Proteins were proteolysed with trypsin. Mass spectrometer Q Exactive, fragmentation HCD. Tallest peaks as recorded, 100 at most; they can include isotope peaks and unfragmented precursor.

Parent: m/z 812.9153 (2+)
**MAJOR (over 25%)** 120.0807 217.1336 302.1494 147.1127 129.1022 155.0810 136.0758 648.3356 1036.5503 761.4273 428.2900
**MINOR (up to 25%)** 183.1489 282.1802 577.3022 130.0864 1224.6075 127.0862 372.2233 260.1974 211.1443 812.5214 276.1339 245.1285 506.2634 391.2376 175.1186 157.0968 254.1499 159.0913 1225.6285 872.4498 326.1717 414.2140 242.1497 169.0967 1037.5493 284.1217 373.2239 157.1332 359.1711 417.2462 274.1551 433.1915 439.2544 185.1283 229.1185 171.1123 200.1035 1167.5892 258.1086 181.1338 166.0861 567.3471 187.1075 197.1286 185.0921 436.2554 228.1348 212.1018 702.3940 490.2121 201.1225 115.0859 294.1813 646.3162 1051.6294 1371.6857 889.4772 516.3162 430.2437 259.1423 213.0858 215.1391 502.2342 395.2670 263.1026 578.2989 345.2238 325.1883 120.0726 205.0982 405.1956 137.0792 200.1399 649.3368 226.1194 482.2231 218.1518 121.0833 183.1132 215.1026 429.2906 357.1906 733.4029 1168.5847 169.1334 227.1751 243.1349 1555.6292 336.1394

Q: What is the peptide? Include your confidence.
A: VGPFGMFQIAADMLK
Chance of being right: 99%

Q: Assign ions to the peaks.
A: Imm-F at 120.08 | internal GPF at 302.15 | y1 at 147.11 | a2 at 129.10 | y6 at 648.34 | y9 at 1036.55 | y7 at 761.43 | y5 at 577.30 | y1-NH3 at 130.09 | y11 at 1224.61 | y2 at 260.20 | y4 at 506.26 | y3 at 391.24 | b2 at 157.10 | b3 at 254.15 | y8-NH3 at 872.45 | y9 13C at 1037.55 | y3-H2O at 373.22 | internal GPFG at 359.17 | internal PFGM at 433.19 | y10 at 1167.59 | internal AAD at 258.11 | y12 at 1371.69 | y8 at 889.48 | y6 13C at 649.34 | Imm-F 13C at 121.08 | y10 13C at 1168.58 | internal FGM at 336.14